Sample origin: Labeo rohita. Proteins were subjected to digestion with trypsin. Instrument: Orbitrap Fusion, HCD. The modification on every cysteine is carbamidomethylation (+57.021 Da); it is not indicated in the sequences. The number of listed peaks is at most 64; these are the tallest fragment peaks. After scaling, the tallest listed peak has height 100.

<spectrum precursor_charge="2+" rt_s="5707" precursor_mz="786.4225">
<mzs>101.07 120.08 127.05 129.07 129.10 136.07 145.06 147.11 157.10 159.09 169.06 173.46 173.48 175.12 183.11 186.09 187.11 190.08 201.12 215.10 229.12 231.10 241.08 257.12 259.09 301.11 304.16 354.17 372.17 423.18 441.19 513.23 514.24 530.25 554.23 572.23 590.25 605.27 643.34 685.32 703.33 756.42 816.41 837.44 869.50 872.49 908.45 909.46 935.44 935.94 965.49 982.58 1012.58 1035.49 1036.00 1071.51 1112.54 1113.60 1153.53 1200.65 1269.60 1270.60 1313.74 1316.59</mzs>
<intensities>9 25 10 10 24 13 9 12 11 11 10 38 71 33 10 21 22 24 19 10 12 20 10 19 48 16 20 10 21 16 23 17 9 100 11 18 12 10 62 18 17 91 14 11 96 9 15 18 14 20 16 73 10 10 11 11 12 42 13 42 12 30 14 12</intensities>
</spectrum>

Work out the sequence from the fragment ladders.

The precursor is at m/z 786.4225, its charge is 2+, and its neutral mass is 1570.830 Da.

y ladder, read from the C-terminal end, beginning with water plus a proton (19.018):
y1 175.12: +156.10 = R
y2 304.16: +129.04 = E
y4 530.25: +226.09 = maybe E + P; order not shown
y5 643.34: +113.09 = L/I
y6 756.42: +113.08 = L/I
y7 869.50: +113.08 = L/I
y8 982.58: +113.08 = L/I
y10 1200.65: +218.07 = maybe A + M(+15.99), or M + S; order not shown
y11 1313.74: +113.09 = L/I
Gap between the last y ion and the whole peptide (MH+): 258.10 = tentatively E + E

In the b series, reading runs from the N-terminus and begins at a proton (1.007):
b2 259.09: +258.08 = tentatively E + E
b3 372.17: +113.08 = L/I
b5 590.25: +218.08 = maybe A + M(+15.99), or M + S; order not shown
b6 703.33: +113.08 = L/I
b7 816.41: +113.08 = L/I

These steps get as far as <258.08>L<218.08>LLLL<226.09>ER, leaving the gaps open. L is written for L/I.

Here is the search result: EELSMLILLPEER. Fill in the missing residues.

258.08 Da is EE, whose residues add up to 258.085.
218.08 Da is SM, whose residues add up to 218.073.
226.09 Da is PE, whose residues add up to 226.095.
Its calculated mass is 1570.828 Da, and the precursor gives 1570.830.

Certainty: confident
Fragment matches: y1 = 175.12 | y2 = 304.16 | y4 = 530.25 | y5 = 643.34 | y6 = 756.42 | y7 = 869.50 | y8 = 982.58 | y10 = 1200.65 | y11 = 1313.74 | b2 = 259.09 | b3 = 372.17 | b5 = 590.25 | b6 = 703.33 | b7 = 816.41 | y4-NH3 = 513.23 | b2-H2O = 241.08 | b4-H2O = 441.19 | b5-H2O = 572.23 | b6-H2O = 685.32 | a2 = 231.10 | internal LS-H2O = 183.11 | internal LS = 201.12